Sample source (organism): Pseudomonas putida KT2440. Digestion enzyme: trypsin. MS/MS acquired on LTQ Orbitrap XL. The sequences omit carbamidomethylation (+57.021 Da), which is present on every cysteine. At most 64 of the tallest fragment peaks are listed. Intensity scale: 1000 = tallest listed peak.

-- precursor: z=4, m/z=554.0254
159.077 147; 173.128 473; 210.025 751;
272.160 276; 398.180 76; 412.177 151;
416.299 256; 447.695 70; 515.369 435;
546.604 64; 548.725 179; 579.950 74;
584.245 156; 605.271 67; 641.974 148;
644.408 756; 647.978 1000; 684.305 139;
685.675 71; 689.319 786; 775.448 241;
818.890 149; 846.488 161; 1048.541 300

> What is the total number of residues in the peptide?
It contains 20 residues.

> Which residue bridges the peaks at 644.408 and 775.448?
A gap of 131.040 fits methionine (M), residue mass 131.040.

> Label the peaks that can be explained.
416.299,y3 +IRK
515.369,y4 +V
644.408,y5 +E
775.448,y6 +M
846.488,y7 +A
1048.541,y9 +SD
818.890,y14^2+
579.950,y15^3+ +T
647.978,y17^3+ +GF
685.675,y18^3+ +I
159.077,b2 +AS
272.160,b3 +I
684.305,b13^2+

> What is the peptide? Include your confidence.
ASIGFTHQDHASDAMEVIRK
Match probability: 99%

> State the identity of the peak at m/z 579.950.
The peak at m/z 579.950 is the ion y15^3+, which here means the last 15 residues (THQDHASDAMEVIRK), charge 3+.

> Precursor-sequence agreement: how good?
The mass error is +1.4 ppm, as the calculated m/z is 554.0247.

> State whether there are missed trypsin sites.
Missed cleavage count: 1; located after R19.